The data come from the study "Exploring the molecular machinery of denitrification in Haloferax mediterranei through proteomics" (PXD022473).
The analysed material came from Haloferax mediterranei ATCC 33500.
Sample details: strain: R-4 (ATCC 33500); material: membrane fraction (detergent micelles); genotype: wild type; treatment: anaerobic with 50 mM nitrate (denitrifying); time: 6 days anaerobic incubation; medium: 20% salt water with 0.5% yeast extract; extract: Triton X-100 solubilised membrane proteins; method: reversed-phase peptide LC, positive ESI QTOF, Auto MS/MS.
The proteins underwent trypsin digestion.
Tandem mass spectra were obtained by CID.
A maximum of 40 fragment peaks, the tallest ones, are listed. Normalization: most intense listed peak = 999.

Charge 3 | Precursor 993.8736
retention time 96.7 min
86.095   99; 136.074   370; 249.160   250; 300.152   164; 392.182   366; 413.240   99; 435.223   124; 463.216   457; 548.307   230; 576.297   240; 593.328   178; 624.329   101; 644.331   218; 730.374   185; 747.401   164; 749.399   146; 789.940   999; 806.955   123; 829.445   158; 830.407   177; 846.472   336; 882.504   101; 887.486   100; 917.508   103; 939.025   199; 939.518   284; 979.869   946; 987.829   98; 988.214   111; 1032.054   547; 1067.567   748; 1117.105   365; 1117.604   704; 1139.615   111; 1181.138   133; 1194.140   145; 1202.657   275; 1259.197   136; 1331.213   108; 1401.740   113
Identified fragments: 86.10: L/I immonium; 136.07: Y immonium; 249.16: a2; 300.15: internal LDA; 392.18: b3; 413.24: internal LDAL; 435.22: a4; 463.22: b4; 548.31: a5; 576.30: b5; 644.33: y6; 730.37: b6-NH3; 747.40: b6; 789.94: y14^2; 829.45: b7-NH3; 830.41: y7; 846.47: b7; 917.51: b8; 939.03: y17^2; 939.52: y26^3; 1032.05: y19^2; 1067.57: y20^2; 1117.11: y21^2; 1117.60: y21^2 13C; 1194.14: y22-NH3^2; 1202.66: y22^2; 1259.20: y23^2; 1401.74: b13
Putative peptide: YLDALK[+43.0058]VAGENAIPRPVTVVWPQQSGK
Match probability: 40%
Alternatives: none found
Neutral mass: 2978.599 Da